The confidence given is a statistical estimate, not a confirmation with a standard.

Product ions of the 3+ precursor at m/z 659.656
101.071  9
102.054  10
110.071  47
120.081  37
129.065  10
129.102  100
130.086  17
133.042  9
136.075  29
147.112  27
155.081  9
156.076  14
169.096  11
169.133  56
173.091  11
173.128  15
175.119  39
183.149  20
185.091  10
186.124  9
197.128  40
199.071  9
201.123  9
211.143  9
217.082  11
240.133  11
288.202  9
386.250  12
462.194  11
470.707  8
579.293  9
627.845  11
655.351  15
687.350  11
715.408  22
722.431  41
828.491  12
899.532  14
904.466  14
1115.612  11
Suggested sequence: KSEEHVDDVTDPSIHLR, 0.90
Chemical formula: C83H133N25O31; Calculated mass: 1975.9599 Da; Bonds covered: 5 of 16; Neutral mass: 1975.946 Da; Order not shown by the fragments: K1-E3, E4-D8, V9-D11, P12-H15
Interpreted peaks:
102.05: Imm-E
110.07: Imm-H
173.09: b3²⁺
175.12: y1
288.20: y2
462.19: b8-NH3²⁺
470.71: b8²⁺
722.43: y6

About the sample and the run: The sample: run type: standard. Fragmentation by HCD. The sample consists of synthetic peptides.